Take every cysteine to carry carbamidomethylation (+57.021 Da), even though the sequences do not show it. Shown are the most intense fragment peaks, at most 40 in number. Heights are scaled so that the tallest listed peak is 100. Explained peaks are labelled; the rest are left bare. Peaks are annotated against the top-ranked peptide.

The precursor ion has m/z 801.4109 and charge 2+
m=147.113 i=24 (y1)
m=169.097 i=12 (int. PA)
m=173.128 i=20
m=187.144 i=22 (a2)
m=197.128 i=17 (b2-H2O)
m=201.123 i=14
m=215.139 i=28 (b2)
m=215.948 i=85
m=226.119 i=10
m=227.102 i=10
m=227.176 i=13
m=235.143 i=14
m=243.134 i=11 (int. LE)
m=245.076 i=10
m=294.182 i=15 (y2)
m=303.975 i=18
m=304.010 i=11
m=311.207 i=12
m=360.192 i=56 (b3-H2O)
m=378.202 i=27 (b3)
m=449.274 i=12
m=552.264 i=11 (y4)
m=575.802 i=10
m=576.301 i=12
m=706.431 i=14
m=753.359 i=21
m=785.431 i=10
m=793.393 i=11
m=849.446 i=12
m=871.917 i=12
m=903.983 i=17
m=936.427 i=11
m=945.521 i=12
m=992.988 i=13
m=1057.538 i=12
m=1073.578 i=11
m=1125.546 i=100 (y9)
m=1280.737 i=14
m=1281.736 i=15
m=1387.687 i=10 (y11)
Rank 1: ITYVPAEYLEEFK
Estimated probability: 0.99
PTMs: none
Calculated mass: 1600.8025 Da
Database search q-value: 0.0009
Protein match: Multiple PDZ domain protein (MPDZ, A0A3Q1LKW6)
Taxon: Bos taurus
Measured neutral mass: 1600.807 Da
Order not shown by the fragments: I1-T2, P5-L9

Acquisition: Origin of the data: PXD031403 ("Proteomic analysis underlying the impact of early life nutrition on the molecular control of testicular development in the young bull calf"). The sample under study is from Bos taurus. Recorded for this sample: material: testes parenchyma. Digestion of the proteins employed trypsin. Mass spectrometer Q Exactive, fragmentation HCD.